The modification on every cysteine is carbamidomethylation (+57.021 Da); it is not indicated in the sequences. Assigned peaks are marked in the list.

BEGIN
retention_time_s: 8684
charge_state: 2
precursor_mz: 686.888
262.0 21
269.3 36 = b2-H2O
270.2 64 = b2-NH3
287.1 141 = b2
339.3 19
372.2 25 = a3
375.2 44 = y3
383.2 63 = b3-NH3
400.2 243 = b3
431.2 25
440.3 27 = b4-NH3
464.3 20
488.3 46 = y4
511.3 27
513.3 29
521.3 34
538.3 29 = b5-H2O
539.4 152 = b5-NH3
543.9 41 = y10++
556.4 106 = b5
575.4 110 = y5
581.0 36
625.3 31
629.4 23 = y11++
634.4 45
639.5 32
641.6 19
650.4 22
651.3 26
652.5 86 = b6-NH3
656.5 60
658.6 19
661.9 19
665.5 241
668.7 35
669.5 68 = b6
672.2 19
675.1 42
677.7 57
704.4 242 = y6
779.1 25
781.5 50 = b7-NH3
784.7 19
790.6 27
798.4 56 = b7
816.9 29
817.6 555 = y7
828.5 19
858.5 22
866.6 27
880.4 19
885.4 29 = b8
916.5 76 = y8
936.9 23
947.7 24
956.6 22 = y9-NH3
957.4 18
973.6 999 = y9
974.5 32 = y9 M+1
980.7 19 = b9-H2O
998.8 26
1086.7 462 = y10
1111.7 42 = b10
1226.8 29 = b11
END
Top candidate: DK[+43.0058]IGVIESLLDK
Reliability: strong
Lower-ranked matches: n/a
Mods: carbamylation on K2
Chemical formula: C60H105N15O21
Share of listed intensity explained: 77%
Source protein: Phosphoglycerate kinase (pgk, P40924)
Residues: 200-211
Observed mass: 1371.761 Da
Stretches of unproven order: none

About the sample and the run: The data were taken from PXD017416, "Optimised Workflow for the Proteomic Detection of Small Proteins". The material is from Bacillus subtilis subsp. subtilis str. 168. Sample conditions: strain: 168 trp+; material: cells; extract: Lys-C digest; method: LTQ Orbitrap Elite, CID. How were the ions fragmented? By CID. Fragments were measured at unit resolution, so match them within 0.5 m/z.